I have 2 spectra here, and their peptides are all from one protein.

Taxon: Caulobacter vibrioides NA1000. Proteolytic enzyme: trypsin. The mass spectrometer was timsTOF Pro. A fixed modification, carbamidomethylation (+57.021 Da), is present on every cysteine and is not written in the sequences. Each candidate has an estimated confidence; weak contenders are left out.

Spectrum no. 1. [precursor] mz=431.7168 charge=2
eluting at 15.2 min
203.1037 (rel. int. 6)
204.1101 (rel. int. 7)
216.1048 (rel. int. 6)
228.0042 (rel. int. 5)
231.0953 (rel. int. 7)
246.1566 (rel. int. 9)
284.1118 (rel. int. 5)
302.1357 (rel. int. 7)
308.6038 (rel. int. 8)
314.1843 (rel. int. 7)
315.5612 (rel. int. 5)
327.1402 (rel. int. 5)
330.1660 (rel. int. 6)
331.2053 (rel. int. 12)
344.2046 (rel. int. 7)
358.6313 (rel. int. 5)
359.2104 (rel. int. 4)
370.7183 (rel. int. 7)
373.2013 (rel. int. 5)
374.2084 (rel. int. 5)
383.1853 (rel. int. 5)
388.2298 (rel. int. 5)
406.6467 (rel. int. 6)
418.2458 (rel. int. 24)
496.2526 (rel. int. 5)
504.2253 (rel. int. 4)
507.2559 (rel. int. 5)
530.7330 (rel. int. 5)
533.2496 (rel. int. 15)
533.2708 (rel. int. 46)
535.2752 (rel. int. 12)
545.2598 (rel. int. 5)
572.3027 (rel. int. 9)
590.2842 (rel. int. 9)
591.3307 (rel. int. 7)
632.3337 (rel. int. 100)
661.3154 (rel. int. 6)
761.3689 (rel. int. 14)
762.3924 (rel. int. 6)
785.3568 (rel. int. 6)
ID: TEVDSVGR
Estimated probability: 0.99
Competing matches: none
Ion assignments: 331.2053 y3 | 418.2458 y4 | 533.2708 y5 | 632.3337 y6 | 761.3689 y7 | 231.0953 b2 | 330.1660 b3 | 314.1843 y3-NH3 | 203.1037 a2 | 302.1357 VDS internal

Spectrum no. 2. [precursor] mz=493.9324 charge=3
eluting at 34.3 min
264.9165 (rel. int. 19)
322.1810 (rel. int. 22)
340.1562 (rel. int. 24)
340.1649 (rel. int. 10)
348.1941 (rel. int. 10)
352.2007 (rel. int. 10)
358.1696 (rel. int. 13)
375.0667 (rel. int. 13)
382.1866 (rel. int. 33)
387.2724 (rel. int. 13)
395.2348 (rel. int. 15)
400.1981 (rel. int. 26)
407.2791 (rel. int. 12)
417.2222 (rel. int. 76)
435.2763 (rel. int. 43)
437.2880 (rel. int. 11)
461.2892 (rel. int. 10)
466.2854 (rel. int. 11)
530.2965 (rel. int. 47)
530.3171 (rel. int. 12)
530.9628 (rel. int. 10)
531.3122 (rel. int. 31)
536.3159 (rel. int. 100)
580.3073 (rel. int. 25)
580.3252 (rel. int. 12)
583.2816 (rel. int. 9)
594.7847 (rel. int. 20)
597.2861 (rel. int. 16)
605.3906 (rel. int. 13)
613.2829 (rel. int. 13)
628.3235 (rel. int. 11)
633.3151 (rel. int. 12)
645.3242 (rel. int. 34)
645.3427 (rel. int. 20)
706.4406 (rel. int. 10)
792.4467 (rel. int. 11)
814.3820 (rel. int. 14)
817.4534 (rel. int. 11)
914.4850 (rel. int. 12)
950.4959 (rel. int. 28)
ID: AIHLTLDADIQNR
Estimated probability: 0.90
Competing matches: none
Ion assignments: 417.2222 y3 | 530.2965 y4 | 645.3242 y5 | 322.1810 b3 | 435.2763 b4 | 536.3159 b5 | 950.4959 b9 | 400.1981 y3-NH3 | 814.3820 y7-NH3 | 817.4534 b8-H2O

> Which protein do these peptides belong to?
Cell elongation specific D,D-transpeptidase (CCNA_01615, A0A0H3C8J0).

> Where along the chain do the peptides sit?
TEVDSVGR (231-238), AIHLTLDADIQNR (255-267).

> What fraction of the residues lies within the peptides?
They cover 21 of 672 residues (3%).